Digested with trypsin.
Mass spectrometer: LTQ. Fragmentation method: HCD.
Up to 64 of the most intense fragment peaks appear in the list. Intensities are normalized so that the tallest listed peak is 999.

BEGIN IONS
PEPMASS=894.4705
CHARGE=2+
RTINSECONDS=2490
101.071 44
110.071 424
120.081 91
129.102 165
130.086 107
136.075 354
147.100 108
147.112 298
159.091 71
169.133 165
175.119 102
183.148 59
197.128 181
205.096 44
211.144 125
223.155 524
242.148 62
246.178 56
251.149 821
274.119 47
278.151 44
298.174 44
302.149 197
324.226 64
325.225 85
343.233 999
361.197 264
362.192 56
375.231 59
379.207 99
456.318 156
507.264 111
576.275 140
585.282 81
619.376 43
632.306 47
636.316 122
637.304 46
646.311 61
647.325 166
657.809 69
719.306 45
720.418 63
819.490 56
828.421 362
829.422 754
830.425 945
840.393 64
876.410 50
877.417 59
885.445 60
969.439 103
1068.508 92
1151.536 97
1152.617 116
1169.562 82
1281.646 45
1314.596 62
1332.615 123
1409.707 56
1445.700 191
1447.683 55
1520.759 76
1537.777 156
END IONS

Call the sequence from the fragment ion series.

The neutral mass is 1786.926 Da for the 2+ precursor at m/z 894.4705.

y ladder (C-terminus first), start = water + proton (19.018):
y1 147.112: +128.094 = K
y2 246.178: +99.066 = V
y3 343.233: +97.055 = P
y4 456.318: +113.085 = L/I
y5 619.376: +163.058 = Y
y6 720.418: +101.042 = T
y7 819.490: +99.072 = V
y ion 1152.617: +333.127 = a gap (could be M(+15.99) + W, in either order)
y ion 1281.646: +129.029 = E
y ion 1409.707: +128.061 = Q
y ion 1537.777: +128.070 = Q
Between the last y ion and the whole peptide (MH+): 250.16 = a gap (could be H + L/I, in either order)

b series, read from the N-terminus, starting from a proton (1.007):
b2 251.149: +250.142 = a gap (could be H + L/I, in either order)
b3 379.207: +128.058 = Q
b4 507.264: +128.057 = Q
b5 636.316: +129.052 = E
b7 840.393: +204.077 = a gap (could be F + G, in either order)
b8 969.439: +129.046 = E
b9 1068.508: +99.069 = V
b10 1169.562: +101.054 = T
b11 1332.615: +163.053 = Y
b12 1445.700: +113.085 = L/I
Final b -> MH+ less water: 324.22 = an open gap

From these steps alone: [gap 250.142]QQE[gap 204.077]EVTYLPVK. L stands for leucine or isoleucine, which have the same mass.

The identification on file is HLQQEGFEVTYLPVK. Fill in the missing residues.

HL weighs 250.143, for the gap of 250.142.
GF weighs 204.090, for the gap of 204.077.
Calculated mass 1786.925 Da; observed 1786.926 Da.

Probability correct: 0.99
Fragment ions:
  343.233 y3
  251.149 b2
  223.155 a2
  110.071 Imm-H
  136.075 Imm-Y
  147.112 y1
  361.197 b3-H2O
  1445.700 b12
  197.128 int PV
  169.133 int PV-CO
  129.102 y1-H2O
  456.318 y4
  1537.777 y13
  576.275 b10-H2O²⁺
  211.144 int LP
  1332.615 b11
  636.316 b5
  1152.617 y10
  507.264 b4
  130.086 y1-NH3
  969.439 b8
  379.207 b3
  1151.536 b10-H2O
  1068.508 b9
  120.081 Imm-F
  1169.562 b10
  585.282 b10²⁺
  1520.759 y13-NH3
  657.809 b11-H2O²⁺
  840.393 b7
  720.418 y6
  242.148 int LQ
  1314.596 b11-H2O
  885.445 precursor-H2O²⁺
  183.148 int LP-CO
  1409.707 y12
  246.178 y2
  819.490 y7
  1281.646 y11
  101.071 Imm-Q
  205.096 int GF
  619.376 y5